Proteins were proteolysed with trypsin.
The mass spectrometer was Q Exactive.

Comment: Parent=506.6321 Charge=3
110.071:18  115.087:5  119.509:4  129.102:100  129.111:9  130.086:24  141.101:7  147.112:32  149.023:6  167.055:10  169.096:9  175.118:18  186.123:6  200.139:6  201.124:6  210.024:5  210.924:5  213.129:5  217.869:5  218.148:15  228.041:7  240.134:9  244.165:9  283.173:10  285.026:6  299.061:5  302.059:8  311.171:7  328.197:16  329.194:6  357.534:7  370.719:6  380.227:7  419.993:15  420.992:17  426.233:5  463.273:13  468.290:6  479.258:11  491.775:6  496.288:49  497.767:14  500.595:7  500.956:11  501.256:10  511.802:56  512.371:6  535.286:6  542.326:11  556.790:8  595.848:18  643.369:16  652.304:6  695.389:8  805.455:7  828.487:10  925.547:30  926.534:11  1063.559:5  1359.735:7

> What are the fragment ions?
ion	m/z
y(1)	147.112
y(2)	218.148
y(6)	542.326
y(7)	643.369
y(9)	828.487
y(10)	925.547
y(10)^2+	463.273
y(11)^2+	511.802
y(13)^2+	595.848
y(16)^2+	695.389
b(2)	186.123
b(4)	328.197
b(5)^2+	213.129
b(6)	496.288
y(1)-H2O	129.102
y(1)-NH3	130.086
y(2)-H2O	200.139
y(2)-NH3	201.124
y(5)-NH3	468.290
b(2)-NH3	169.096
b(3)-NH3	240.134
b(4)-NH3	311.171
b(6)-NH3	479.258
precursor-NH3^3+	500.956
int. PPGK	380.227

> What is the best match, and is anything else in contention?
KGAAPAPPGKTGPAVAK - near certain